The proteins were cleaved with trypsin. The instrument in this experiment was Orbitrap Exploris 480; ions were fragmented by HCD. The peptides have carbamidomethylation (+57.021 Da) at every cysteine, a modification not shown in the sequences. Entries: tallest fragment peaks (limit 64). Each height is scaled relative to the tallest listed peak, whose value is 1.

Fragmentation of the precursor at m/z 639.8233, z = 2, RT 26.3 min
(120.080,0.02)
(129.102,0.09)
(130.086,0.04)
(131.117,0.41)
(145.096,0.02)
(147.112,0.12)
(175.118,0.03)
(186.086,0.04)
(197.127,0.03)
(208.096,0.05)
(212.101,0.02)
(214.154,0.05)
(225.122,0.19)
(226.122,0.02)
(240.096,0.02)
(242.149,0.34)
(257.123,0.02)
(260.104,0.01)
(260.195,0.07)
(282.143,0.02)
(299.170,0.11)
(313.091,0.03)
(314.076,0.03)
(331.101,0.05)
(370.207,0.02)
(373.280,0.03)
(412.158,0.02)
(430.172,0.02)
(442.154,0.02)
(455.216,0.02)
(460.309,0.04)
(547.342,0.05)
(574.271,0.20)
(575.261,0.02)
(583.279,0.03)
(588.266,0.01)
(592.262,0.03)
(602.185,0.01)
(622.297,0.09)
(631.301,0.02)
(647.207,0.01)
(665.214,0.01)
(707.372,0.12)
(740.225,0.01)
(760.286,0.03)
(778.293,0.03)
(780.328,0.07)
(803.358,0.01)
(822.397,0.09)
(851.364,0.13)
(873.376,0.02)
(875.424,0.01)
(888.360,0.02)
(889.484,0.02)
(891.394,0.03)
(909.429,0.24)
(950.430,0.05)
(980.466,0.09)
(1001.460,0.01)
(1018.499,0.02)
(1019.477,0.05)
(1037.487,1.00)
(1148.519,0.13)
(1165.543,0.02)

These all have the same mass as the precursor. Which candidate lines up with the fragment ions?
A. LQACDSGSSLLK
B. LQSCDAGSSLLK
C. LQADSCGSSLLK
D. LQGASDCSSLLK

Option D. Number of matched b and y ions: 9 for A, 9 for B, 9 for C and 16 for D.

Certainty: 99%
Annotated peaks: {"y10": 1037.487, "b2": 242.149, "y8": 909.429, "y11-H2O++": 574.271, "b2-NH3": 225.122, "y11-NH3": 1148.519, "y6": 707.372, "y1": 147.112, "b3": 299.170, "y7": 822.397, "y1-H2O": 129.102, "y9": 980.466, "y2": 260.195, "y5": 547.342, "y10-H2O": 1019.477, "a2": 214.154, "y4": 460.309, "y1-NH3": 130.086, "int. QG": 186.086, "y3": 373.280, "y11++": 583.279, "int. QGA": 257.123, "b4": 370.207, "p-NH3++": 631.301, "y11": 1165.543, "b3-NH3": 282.143, "y8++": 455.216}